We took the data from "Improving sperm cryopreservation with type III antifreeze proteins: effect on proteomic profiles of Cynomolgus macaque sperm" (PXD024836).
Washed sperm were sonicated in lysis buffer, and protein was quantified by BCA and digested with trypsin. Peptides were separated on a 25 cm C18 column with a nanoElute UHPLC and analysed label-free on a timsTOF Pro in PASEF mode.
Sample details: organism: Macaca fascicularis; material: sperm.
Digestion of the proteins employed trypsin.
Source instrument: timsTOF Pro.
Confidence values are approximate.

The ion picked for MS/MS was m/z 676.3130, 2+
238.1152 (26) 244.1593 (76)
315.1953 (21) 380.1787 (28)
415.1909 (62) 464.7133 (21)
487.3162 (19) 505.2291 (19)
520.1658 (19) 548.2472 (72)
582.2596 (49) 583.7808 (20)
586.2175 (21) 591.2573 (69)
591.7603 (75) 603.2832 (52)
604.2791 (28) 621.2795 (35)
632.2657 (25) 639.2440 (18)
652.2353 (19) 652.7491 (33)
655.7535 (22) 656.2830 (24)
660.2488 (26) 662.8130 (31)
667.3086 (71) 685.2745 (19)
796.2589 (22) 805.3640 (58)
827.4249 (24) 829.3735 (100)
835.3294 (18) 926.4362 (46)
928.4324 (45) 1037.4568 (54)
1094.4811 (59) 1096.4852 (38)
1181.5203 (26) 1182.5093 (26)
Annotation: 244.1593 = y2; 315.1953 = y3; 415.1909 = y8++; 505.2291 = b6-H2O; 586.2175 = int PEGC(cam)AA; 591.2573 = y12++; 591.7603 = y12++ 13C; 603.2832 = y6; 667.3086 = precursor-H2O++; 829.3735 = y8; 926.4362 = y9; 1037.4568 = y10; 1094.4811 = y11; 1181.5203 = y12
Best match: GISGQ(-nh3)PPEGC(cam)AAPK
Estimated probability: 40%
Lower-ranked matches: none close